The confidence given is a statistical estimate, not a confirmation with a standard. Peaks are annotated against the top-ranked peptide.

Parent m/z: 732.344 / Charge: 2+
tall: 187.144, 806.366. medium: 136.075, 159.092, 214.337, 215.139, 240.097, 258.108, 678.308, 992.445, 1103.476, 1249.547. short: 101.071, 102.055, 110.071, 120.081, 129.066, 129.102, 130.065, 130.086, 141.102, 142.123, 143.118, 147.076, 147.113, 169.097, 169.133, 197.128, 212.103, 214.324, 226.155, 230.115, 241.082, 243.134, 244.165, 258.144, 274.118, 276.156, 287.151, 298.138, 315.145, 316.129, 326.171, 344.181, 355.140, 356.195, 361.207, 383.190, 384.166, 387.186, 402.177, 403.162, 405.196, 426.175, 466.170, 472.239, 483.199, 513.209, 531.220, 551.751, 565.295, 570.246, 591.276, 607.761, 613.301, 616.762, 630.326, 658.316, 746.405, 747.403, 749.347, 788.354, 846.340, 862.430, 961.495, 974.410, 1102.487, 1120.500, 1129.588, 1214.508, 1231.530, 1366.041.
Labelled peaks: 147.113 (y1 +K); 276.156 (y2 +E); 405.196 (y3 +E); 591.276 (y4 +W); 678.308 (y5 +S); 749.347 (y6 +A); 806.366 (y7 +G); 992.445 (y8 +W); 1120.500 (y9 +Q); 1249.547 (y10 +E); 215.139 (b2 +TI); 344.181 (b3 +E); 472.239 (b4 +Q); 658.316 (b5 +W); 129.102 (y1-H2O); 130.086 (y1-NH3); 258.144 (y2-H2O); 387.186 (y3-H2O); 788.354 (y7-H2O); 1102.487 (y9-H2O); 1103.476 (y9-NH3); 551.751 (y9-H2O 2+); 1231.530 (y10-H2O); 616.762 (y10-NH3 2+); 197.128 (b2-H2O); 326.171 (b3-H2O); 187.144 (a2); 630.326 (a5); 129.066 (internal GA); 230.115 (internal EQ-CO); 240.097 (internal EQ-H2O); 243.134 (internal IE); 258.108 (internal EQ); 274.118 (internal SW); 287.151 (internal QW-CO); 315.145 (internal QW); 316.129 (internal WE); 402.177 (internal WGAS); 403.162 (internal SWE); 101.071 (immonium Q); 102.055 (immonium E); 159.092 (immonium W)
Shortlist:
1) TIEQWGASWEEK [99%]
PTMs: none | Elemental formula: C66H94N16O22 | Monoisotopic mass: 1462.6729 Da | Share of listed intensity explained: 80% | Precursor neutral mass: 1462.673 Da

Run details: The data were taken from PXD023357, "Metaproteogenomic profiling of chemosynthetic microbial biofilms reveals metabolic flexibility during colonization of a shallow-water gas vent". Experimental condition: organism: microbial mat metagenome (Epsilon- and Gammaproteobacteria); material: filamentous microbial biofilm; setting: shallow-water marine gas vent, about 3 m depth; extract: total protein, Laemmli buffer and urea, in-gel trypsin digest; method: label-free nanoLC-MS/MS, C18, Q Exactive HF, data-dependent acquisition. Proteolytic enzyme: trypsin.